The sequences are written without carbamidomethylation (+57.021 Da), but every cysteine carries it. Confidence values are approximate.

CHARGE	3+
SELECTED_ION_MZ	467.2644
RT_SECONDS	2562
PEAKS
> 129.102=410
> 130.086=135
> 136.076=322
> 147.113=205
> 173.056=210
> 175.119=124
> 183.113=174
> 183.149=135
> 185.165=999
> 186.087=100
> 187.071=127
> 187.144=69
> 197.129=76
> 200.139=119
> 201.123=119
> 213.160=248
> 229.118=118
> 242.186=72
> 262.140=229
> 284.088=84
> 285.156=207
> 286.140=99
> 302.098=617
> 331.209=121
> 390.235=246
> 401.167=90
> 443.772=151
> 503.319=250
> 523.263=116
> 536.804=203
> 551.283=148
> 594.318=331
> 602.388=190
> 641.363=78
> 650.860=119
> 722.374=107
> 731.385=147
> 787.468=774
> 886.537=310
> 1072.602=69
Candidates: {"VLDGEVGQVLKDK": "very strong, 99%"}
Molecular formula: C61H106N16O21
Precursor mass error: -0.3 ppm
Backbone bonds with an ion: 10 of 12
Organism: Sulfurospirillum multivorans
Measured neutral mass: 1398.771 Da
Residues whose order the peaks leave open: G4-E5, G7-Q8
Peak labels: 129.102 y1-H2O | 130.086 y1-NH3 | 147.113 y1 | 173.056 int DG | 185.165 a2 | 186.087 int GQ | 187.071 int GE | 201.123 int LD-CO | 213.160 b2 | 229.118 int LD | 242.186 int LK | 262.140 y2 | 284.088 int DGE-H2O | 285.156 int VGQ | 286.140 int LDG | 302.098 int DGE | 390.235 y3 | 401.167 int DGEV | 443.772 y8 2+ | 503.319 y4 | 536.804 y10 2+ | 594.318 y11 2+ | 602.388 y5 | 650.860 y12 2+ | 787.468 y7 | 886.537 y8 | 1072.602 y10

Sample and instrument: Species listed for the study: Sulfurospirillum multivorans and Sulfurospirillum cavolei NBRC 109482. Conditions of this sample: material: cells; extract: crude extract, short SDS gel cleanup. enzyme=trypsin. Acquired on Orbitrap Fusion with HCD.